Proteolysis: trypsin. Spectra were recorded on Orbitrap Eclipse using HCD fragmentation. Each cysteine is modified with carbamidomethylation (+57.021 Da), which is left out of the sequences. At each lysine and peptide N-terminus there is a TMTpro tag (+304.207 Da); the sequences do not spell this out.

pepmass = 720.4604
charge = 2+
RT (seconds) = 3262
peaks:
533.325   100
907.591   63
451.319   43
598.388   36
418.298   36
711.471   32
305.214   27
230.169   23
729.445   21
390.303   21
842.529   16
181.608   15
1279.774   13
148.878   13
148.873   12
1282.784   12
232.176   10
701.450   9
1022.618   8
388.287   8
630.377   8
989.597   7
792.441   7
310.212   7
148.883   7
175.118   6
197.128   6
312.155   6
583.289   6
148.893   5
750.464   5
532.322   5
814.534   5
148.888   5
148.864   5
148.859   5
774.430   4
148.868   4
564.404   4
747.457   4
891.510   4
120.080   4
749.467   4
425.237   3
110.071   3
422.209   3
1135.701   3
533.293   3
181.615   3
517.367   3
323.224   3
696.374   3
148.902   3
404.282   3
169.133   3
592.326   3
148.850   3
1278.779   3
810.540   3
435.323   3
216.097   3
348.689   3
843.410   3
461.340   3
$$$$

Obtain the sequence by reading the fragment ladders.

With a charge of 2+, the precursor at m/z 720.4604 amounts to 1438.906 Da as a neutral molecule.

Reading the y ions from the C-terminus, with water plus a proton (19.018) as the start:
y1 451.319: +432.301 = K(+304.21)
y2 598.388: +147.069 = F
y3 711.471: +113.083 = L/I
y4 810.540: +99.069 = V
y5 907.591: +97.051 = P
y6 1022.618: +115.027 = D
From: last y ion; to: whole peptide (MH+); difference: 417.30 = L/I with the terminal +304.21

Beginning at a proton (1.007), read the b ions from the N-terminus:
b1 418.298: +417.291 = L/I with the terminal +304.21
b2 533.325: +115.027 = D
b3 630.377: +97.052 = P
b4 729.445: +99.068 = V
b5 842.529: +113.084 = L/I
b6 989.597: +147.068 = F
The last b ion falls 432.31 short of MH+ minus water, which corresponds to K(+304.21)

The matched peptide reads LDPVLFK and has a calculated mass of 1438.904 Da. The mass differences alone cannot distinguish L from I.

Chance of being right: 99%
Fragment matches:
ion	m/z
imm. F	120.08
internal PV-CO	169.13
internal PV	197.13
whole tag	305.21
internal PVL	310.21
internal DPV	312.16
a_1	390.30
b_1	418.30
internal DPVL	425.24
y_1	451.32
b_2	533.33
y_2	598.39
b_3	630.38
a_4	701.45
y_3	711.47
b_4	729.45
y_4	810.54
a_5	814.53
b_5	842.53
y_5	907.59
b_6	989.60
y_6	1022.62